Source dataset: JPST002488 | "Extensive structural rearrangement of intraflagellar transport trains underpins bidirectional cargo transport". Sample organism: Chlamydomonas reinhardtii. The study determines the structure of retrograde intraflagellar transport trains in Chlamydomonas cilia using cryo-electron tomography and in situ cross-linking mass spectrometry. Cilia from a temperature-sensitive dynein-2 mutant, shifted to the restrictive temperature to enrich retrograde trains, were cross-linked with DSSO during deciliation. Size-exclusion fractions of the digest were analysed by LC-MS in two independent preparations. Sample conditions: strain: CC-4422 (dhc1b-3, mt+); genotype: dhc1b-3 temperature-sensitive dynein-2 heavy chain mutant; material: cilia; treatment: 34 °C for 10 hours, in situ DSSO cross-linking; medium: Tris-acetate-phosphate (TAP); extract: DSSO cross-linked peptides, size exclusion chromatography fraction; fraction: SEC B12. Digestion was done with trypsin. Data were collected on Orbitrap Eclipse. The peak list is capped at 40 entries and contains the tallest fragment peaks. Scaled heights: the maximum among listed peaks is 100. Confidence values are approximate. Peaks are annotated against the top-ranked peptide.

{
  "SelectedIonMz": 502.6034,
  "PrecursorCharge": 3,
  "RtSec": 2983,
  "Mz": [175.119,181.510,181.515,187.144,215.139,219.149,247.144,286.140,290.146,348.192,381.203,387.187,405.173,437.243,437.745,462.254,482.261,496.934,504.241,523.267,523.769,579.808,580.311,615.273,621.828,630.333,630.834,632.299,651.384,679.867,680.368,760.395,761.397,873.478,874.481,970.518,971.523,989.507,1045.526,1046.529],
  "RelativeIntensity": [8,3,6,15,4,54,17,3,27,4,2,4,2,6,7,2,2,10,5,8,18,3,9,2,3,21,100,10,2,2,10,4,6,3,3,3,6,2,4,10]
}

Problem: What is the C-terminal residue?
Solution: Arginine [R].

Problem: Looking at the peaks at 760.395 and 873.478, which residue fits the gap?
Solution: The spacing of 113.083 matches leucine or isoleucine (L/I), whose residue mass is 113.084.

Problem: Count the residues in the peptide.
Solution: Peptide length = 13 residues.

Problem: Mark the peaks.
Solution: 175.119 y1, 187.144 internal TL-CO, 215.139 internal TL, 219.149 a2, 247.144 b2, 286.140 internal LGD, 290.146 y2, 348.192 b3, 387.187 internal TLGD, 405.173 y3, 437.243 y7²⁺, 504.241 y4, 523.267 y9²⁺, 579.808 y10²⁺, 615.273 y5-NH3, 630.333 y11²⁺, 632.299 y5, 679.867 y12²⁺, 760.395 y6, 873.478 y7, 1045.526 y9

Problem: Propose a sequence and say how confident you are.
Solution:
1. FVTLGDLKQVDDR | firm

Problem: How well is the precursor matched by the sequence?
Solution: We calculate m/z 502.6035, so the error is -0.1 ppm.